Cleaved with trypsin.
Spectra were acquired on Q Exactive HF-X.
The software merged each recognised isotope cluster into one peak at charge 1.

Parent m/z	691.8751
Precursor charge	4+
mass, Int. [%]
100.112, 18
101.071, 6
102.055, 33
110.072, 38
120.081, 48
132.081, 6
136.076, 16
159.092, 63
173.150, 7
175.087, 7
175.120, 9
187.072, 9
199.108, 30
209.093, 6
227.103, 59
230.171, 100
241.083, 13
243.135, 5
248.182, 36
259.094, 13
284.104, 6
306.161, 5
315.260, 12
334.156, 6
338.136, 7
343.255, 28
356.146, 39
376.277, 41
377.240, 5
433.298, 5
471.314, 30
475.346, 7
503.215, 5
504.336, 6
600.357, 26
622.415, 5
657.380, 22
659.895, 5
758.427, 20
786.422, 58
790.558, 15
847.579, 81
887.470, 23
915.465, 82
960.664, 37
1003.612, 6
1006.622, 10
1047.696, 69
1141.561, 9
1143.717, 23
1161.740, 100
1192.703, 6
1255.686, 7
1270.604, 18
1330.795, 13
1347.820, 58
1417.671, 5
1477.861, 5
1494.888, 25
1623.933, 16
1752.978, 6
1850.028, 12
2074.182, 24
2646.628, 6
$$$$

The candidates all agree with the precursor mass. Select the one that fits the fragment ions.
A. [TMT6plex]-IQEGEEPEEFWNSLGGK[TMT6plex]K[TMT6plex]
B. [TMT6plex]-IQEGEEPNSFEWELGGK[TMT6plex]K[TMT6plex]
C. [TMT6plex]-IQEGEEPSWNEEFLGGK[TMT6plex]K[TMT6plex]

A, [TMT6plex]-IQEGEEPEEFWNSLGGK[TMT6plex]K[TMT6plex]. Matched b and y fragment ions: 20 for A, 12 for B and 12 for C.

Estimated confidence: almost certain
Peak assignments: Imm-Q at 101.07, Imm-E at 102.06, Imm-F at 120.08, Imm-W at 159.09, internal EG at 187.07, internal EP-CO at 199.11, internal EP-H2O at 209.09, internal EP at 227.10, tag ion at 230.17, internal EE-H2O at 241.08, internal EE at 259.09, internal FW-CO at 306.16, a1 at 315.26, internal FW at 334.16, internal EEP-H2O at 338.14, b1 at 343.26, internal EEP at 356.15, y1 at 376.28, b2 at 471.31, internal PEEF at 503.22, b3 at 600.36, b4 at 657.38, a5 at 758.43, b5 at 786.42, y3 at 790.56, y4 at 847.58, a6 at 887.47, b6 at 915.47, y5 at 960.66, y6 at 1047.70, b8 at 1141.56, y7 at 1161.74, b9 at 1270.60, y8-NH3 at 1330.80, y8 at 1347.82, b10 at 1417.67, y9-NH3 at 1477.86, y9 at 1494.89, y10 at 1623.93, y11 at 1752.98, y12 at 1850.03